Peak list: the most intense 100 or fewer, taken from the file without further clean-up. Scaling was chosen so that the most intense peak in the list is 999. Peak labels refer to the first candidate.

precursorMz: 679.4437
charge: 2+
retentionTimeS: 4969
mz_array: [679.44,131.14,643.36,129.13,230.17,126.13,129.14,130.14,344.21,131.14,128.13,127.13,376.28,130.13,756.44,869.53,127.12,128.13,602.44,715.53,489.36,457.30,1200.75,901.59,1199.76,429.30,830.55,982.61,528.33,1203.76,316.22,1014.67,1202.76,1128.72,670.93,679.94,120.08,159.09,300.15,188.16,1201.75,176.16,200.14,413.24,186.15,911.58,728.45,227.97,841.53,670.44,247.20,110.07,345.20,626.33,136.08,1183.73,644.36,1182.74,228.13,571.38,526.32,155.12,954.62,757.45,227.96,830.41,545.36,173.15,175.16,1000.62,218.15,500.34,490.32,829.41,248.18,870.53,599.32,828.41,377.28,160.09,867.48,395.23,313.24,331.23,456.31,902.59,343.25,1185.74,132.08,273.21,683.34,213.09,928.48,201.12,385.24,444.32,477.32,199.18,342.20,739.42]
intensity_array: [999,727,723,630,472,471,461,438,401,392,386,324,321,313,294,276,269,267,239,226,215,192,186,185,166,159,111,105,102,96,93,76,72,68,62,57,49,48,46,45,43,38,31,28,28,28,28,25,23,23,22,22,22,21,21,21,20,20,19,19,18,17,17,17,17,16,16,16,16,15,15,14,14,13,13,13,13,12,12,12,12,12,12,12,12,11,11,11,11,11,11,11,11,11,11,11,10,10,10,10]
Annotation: 126.13: tag reporter; 127.12: tag reporter; 127.13: tag reporter; 128.13: tag reporter; 128.13: tag reporter; 129.13: tag reporter; 129.14: tag reporter; 130.13: tag reporter; 130.14: tag reporter; 131.14: tag reporter; 131.14: tag reporter; 230.17: cleaved tag; 300.15: internal IAD; 316.22: a1+; 342.20: internal DIL; 344.21: b1+; 376.28: y1+; 377.28: y1+ isotope; 413.24: internal IADI; 429.30: a2+; 457.30: b2+; 489.36: y2+; 500.34: a3+; 528.33: b3+; 602.44: y3+; 626.33: b4-NH3+; 643.36: b4+; 644.36: b4+ isotope; 670.44: precursor-H2O++; 670.93: precursor-NH3++; 679.44: precursor++; 679.94: precursor++ isotope; 715.53: y4+; 728.45: a5+; 739.42: b5-NH3+; 756.44: b5+; 757.45: b5+ isotope; 830.55: y5+; 841.53: a6+; 869.53: b6+; 870.53: b6+ isotope; 901.59: y6+; 902.59: y6+ isotope; 954.62: a7+; 982.61: b7+; 1014.67: y7+
Proposed peptides:
- (+229.16)-NIADILLK(+229.16)	very high, 99%
Calculated mass: 1356.8746 Da
Precursor mass error: -1.3 ppm
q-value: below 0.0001
Protein match: Glycogen phosphorylase (Glyp, Q9XTL9)
Position in protein: 761-768

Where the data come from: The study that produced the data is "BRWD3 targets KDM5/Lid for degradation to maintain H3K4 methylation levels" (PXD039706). Sample source (organism): Drosophila melanogaster. Sample details: material: embryos; time: 18-24 h after egg laying; extract: anti-HA immunoprecipitation; mixed conditions: BRWD3-HA IP and Oregon-R control IP, 3 replicates each. The proteins were cleaved with trypsin. Spectra from Orbitrap Fusion, fragmentation method HCD.